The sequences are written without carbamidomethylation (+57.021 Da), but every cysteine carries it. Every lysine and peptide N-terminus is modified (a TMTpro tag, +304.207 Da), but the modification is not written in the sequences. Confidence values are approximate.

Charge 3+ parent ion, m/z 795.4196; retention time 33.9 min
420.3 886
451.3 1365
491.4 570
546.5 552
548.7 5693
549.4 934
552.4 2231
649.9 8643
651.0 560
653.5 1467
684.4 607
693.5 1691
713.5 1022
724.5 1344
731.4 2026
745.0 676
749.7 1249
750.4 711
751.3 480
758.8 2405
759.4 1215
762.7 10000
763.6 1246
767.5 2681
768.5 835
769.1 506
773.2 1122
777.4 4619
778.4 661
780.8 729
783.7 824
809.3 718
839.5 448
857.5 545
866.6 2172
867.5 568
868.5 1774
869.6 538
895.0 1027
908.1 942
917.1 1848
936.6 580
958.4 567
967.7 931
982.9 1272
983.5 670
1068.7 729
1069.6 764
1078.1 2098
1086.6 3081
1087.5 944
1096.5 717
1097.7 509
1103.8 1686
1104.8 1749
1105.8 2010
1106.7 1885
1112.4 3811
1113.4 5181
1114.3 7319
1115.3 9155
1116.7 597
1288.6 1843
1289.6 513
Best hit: DKEDSDSMTNTTK
Confidence: firm
Calculated monoisotopic mass: 2383.2359 Da; Share of listed intensity explained: 39%; Bonds covered: 8 of 12; Protein match: Protein AHNAK2 (AHNAK2, Q8IVF2); Organism: Homo sapiens; Stretches of unproven order: K2-D4, S5-D6, S7-M8
Peak assignments:
| m/z | ion |
|---|---|
| 420.3 | b1+ |
| 451.3 | y1+ |
| 548.7 | b4++ |
| 552.4 | y2+ |
| 649.9 | b6++ |
| 653.5 | y3+ |
| 684.4 | b7-H2O++ |
| 693.5 | b7++ or y10-H2O++ |
| 758.8 | b8++ |
| 767.5 | y4+ |
| 768.5 | y4+ isotope |
| 857.5 | b10-H2O++ |
| 866.6 | b10++ |
| 868.5 | y5+ |
| 869.6 | y5+ isotope |
| 908.1 | b11-H2O++ |
| 917.1 | b11++ |
| 967.7 | b12++ |
| 982.9 | y12++ |
| 1069.6 | y7-NH3+ |
| 1086.6 | y7+ |
| 1087.5 | y7+ isotope |
| 1096.5 | b4+ |
| 1288.6 | y9+ |
| 1289.6 | y9+ isotope |

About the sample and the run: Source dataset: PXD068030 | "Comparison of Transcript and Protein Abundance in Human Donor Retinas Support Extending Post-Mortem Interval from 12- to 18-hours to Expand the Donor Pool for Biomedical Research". Sample: Homo sapiens. Recorded for this sample: material: retina (macular punch inferior to fovea); mixed in multiplex: post-mortem interval 12 h and 18 h, 7 donors; fraction: high pH fraction 22% acetonitrile. The sample was digested using trypsin. Fragment spectra were generated by CID and measured on Orbitrap Eclipse. MS2 resolution: low (0.5 m/z tolerance).